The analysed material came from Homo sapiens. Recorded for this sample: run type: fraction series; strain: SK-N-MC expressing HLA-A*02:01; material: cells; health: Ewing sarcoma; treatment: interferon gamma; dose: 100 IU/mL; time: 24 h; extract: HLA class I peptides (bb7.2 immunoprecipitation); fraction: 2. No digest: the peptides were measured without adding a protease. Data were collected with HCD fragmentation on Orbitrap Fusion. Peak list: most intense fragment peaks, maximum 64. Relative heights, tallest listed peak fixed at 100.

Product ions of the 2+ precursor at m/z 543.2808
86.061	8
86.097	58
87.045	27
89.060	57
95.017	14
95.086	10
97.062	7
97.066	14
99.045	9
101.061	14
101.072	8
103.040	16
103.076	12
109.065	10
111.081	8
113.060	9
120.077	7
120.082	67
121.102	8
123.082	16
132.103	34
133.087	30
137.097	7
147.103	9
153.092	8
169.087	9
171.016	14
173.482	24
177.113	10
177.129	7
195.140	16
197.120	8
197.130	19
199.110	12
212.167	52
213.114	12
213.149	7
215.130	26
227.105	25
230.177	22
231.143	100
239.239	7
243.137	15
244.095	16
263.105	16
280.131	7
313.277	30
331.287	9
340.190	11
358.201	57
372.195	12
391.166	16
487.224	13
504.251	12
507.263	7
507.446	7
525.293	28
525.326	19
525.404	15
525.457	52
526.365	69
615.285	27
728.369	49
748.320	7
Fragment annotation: 132.103 y1, 358.201 y3, 615.285 b6, 728.369 b7, 243.137 y2-H2O, 340.190 y3-H2O, 86.097 imm. L/I, 120.082 imm. F
Proposed peptides: {"APSPFDLPEL": 0.35, "[Gln->pyro-Glu]-QLFDQIPEL": 0.25, "other": 0.40}
The fragments do not clearly separate these candidates.